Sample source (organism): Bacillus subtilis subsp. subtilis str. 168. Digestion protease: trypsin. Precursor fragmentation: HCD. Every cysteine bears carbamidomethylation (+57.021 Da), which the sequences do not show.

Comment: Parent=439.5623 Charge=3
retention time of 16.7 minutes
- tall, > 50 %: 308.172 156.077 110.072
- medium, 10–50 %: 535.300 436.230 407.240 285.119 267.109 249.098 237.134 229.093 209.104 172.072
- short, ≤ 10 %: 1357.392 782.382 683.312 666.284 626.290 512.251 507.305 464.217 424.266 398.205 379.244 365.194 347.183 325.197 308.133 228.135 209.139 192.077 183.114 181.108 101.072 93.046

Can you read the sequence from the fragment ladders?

Precursor (3+) at m/z 439.5623: neutral mass 1315.665 Da.

Take water plus a proton (19.018) as the start and read the y series from the C-terminus:
y1 156.077: +137.059 = H
y2 285.119: +129.042 = E
y3 398.205: +113.086 = L/I
y4 512.251: +114.046 = N
y5 626.290: +114.039 = N
y6 683.312: +57.022 = G
y7 782.382: +99.070 = V
What remains between the final y ion and the whole peptide (MH+)? 534.29 = residues left unassigned

b series, N-terminal residue first, counted from a proton (1.007):
b? 308.172: +307.165 = residues left unassigned
b? 407.240: +99.068 = V
b? 535.300: +128.060 = Q

The steps fix (307.165 Da)VQVGNNLEH, where a mass stands for residues that they leave open. L stands for leucine or isoleucine, which have the same mass.

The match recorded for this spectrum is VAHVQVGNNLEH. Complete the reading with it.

307.165: VAH, 307.164 by calculation
Total: 1315.663 Da calculated, 1315.665 Da from the precursor.

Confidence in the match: high, 99%
Annotation:
  101.072 Imm-Q
  110.072 Imm-H
  156.077 y_1
  172.072 internal GN
  181.108 internal AH-CO
  209.104 internal AH
  209.139 internal HV-CO
  228.135 internal VQ
  229.093 internal NN
  237.134 internal HV
  267.109 y_2-H2O
  285.119 y_2
  308.172 b_3
  365.194 internal HVQ
  379.244 a_4
  398.205 y_3
  407.240 b_4
  436.230 internal AHVQ
  507.305 a_5
  512.251 y_4
  535.300 b_5
  626.290 y_5
  666.284 y_6-NH3
  683.312 y_6
  782.382 y_7